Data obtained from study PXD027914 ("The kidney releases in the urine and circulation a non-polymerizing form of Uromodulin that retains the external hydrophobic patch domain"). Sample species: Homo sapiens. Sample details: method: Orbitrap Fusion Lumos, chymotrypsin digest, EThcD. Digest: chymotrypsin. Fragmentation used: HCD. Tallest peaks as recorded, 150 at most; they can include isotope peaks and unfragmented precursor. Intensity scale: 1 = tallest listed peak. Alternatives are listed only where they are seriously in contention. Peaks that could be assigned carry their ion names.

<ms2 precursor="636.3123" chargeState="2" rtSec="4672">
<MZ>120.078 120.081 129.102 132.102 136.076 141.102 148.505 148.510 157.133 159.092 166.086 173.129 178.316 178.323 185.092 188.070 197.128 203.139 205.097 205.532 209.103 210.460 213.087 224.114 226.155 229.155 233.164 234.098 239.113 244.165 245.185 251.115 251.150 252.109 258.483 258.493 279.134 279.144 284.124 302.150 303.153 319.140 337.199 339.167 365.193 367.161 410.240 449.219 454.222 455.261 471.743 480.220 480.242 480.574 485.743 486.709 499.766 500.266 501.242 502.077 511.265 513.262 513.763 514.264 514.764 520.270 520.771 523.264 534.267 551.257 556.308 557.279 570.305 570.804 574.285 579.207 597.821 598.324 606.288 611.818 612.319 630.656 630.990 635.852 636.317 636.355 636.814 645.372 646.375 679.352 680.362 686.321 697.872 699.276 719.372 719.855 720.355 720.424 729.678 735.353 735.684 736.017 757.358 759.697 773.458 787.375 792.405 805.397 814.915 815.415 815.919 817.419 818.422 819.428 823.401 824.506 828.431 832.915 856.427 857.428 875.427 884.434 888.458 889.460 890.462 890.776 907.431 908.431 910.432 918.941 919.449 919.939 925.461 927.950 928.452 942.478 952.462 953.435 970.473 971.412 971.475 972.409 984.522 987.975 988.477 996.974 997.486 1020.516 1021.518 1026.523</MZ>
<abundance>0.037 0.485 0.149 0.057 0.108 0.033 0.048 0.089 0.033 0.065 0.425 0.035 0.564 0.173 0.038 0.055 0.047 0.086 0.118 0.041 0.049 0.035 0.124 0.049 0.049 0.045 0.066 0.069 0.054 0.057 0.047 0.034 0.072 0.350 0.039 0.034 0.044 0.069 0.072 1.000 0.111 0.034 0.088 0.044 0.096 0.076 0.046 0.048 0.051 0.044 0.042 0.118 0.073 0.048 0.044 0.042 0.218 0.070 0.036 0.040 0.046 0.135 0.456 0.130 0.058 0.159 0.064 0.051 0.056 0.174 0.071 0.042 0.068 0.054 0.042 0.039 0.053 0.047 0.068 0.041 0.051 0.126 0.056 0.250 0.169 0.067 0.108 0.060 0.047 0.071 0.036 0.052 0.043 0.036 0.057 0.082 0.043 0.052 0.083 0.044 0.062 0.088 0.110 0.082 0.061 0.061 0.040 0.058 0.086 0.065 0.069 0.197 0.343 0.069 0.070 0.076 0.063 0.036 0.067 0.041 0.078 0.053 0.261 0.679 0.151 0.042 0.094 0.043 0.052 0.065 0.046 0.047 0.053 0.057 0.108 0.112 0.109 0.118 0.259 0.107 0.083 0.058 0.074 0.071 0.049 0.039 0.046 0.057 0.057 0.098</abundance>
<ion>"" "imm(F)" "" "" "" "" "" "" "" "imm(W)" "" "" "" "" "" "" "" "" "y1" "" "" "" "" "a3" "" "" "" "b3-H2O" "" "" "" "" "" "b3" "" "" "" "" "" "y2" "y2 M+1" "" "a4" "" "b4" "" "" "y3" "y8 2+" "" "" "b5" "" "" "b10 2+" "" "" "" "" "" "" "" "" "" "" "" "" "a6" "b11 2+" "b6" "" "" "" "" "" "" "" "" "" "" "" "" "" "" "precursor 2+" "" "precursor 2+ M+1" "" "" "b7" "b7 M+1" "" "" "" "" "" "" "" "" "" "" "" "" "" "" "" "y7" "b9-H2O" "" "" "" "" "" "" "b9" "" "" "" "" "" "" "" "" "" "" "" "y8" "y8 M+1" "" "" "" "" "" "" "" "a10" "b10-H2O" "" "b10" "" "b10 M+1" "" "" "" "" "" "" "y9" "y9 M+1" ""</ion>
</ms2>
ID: GGHLDAKGSFPW - secure, 99%
Formula: C59H82N16O16
Theoretical neutral mass: 1270.6095 Da
Precursor mass error: +0.5 ppm
Intensity explained: 29%
Bonds covered: 8 of 11
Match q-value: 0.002
Order not fixed by the main ion series: G1-H3, G8-S9